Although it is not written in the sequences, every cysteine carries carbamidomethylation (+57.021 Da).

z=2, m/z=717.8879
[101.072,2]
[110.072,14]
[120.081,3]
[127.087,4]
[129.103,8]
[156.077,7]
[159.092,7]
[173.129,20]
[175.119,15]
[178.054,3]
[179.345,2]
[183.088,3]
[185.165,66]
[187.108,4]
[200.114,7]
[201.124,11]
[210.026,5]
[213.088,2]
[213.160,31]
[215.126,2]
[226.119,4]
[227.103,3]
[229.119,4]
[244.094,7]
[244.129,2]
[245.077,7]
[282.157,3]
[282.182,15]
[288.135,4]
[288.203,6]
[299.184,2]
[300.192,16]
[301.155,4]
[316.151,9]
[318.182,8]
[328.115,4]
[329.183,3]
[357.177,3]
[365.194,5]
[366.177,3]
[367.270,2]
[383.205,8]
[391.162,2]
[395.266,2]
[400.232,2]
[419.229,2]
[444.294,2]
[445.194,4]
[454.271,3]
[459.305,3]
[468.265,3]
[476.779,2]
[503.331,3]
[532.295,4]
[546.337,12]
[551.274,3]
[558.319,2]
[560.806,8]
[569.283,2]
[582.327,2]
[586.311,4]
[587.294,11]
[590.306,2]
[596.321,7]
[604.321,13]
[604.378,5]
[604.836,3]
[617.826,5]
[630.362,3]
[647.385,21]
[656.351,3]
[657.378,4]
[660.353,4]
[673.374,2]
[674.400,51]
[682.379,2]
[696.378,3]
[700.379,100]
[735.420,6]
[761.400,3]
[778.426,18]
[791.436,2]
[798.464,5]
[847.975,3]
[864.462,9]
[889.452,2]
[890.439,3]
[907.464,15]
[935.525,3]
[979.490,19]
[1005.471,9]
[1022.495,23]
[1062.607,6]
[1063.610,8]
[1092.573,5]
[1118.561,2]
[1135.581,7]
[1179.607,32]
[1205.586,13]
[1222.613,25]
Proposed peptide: LVSLDEMTSK[Carbamyl]IR
Conf.: 90%
Alternative assignments: n/a
Mods: carbamylation on K10
Bond coverage: 10 of 11
Taxon: Candidatus Nitrospira
Observed mass: 1433.761 Da
Residues whose order the peaks leave open: L1-V2
Peak labels: y1+ (175.119), y2+ (288.203), y3+ (459.305), y4+ (546.337), y5+ (647.385), y6+ (778.426), y7+ (907.464), y8+ (1022.495), y9+ (1135.581), y10+ (1222.613), b2+ (213.160), b3+ (300.192), y5-NH3+ (630.362), y6-NH3+ (761.400), y7-H2O+ (889.452), y7-NH3+ (890.439), y8-NH3+ (1005.471), y9-NH3+ (1118.561), y10-NH3+ (1205.586), b3-H2O+ (282.182), b4-H2O+ (395.266), a2+ (185.165), internal SLD (316.151), internal SLDE (445.194)

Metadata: Sample organism: Candidatus Nitrospira inopinata. The digest was prepared with trypsin. Fragmentation by HCD; spectra measured on Q Exactive HF.